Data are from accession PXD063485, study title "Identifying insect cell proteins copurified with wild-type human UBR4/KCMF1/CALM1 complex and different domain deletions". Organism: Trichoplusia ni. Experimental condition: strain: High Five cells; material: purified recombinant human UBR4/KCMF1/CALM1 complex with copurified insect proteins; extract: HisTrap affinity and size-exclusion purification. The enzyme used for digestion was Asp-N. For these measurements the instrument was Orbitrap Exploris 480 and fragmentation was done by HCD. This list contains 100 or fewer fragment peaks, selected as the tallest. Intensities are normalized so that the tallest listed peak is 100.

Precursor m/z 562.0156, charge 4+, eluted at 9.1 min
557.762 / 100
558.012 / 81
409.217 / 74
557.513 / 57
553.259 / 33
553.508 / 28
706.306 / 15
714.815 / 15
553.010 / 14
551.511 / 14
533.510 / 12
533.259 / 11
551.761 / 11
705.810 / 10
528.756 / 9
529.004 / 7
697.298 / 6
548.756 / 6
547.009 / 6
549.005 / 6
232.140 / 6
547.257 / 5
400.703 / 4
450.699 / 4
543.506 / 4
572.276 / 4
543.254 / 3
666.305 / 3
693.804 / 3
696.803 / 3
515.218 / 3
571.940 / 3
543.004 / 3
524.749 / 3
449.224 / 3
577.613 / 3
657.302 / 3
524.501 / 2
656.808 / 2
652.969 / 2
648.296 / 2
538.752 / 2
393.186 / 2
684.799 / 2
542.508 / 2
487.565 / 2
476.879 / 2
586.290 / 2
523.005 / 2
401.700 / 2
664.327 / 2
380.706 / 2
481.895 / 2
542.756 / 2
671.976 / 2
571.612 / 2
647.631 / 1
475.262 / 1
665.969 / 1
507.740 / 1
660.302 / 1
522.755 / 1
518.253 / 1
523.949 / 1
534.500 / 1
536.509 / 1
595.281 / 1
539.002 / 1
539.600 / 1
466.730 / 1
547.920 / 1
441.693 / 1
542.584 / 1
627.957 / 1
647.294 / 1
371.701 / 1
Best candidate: DRNENRDREQDGREKDRG - 99%
Molecular formula: C84H141N37O36; Calculated monoisotopic mass: 2244.0340 Da; Mass error: -0.3 ppm; Intensity explained: 68%; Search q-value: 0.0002; Species: Trichoplusia ni; Neutral mass: 2244.033 Da; Residues the ladder does not order: R2-E4, E9-Q10, K15-D16, R17-G18
Fragment ions: y2 232.14 | y6-H2O++ 371.70 | y6++ 380.71 | b6++ 393.19 | y7-NH3++ 400.70 | y7++ 409.22 | b7-H2O++ 441.69 | y11+++ 449.22 | b7++ 450.70 | y8++ 466.73 | y4 475.26 | b11+++ 476.88 | y12+++ 487.57 | b4 515.22 | b8++ 528.76 | y17++++ 533.26 | y17++++ iso1 533.51 | y13+++ 539.60 | b13+++ 547.92 | prec-H2O++++ 557.51 | prec-NH3++++ 557.76 | prec-NH3++++ iso1 558.01 | y14+++ 577.61 | y5-H2O 586.29 | y10++ 595.28 | b10-H2O++ 648.30 | b10++ 657.30 | y11-H2O++ 664.33 | b16+++ 671.98 | b11-H2O++ 705.81 | b11-NH3++ 706.31 | b11++ 714.82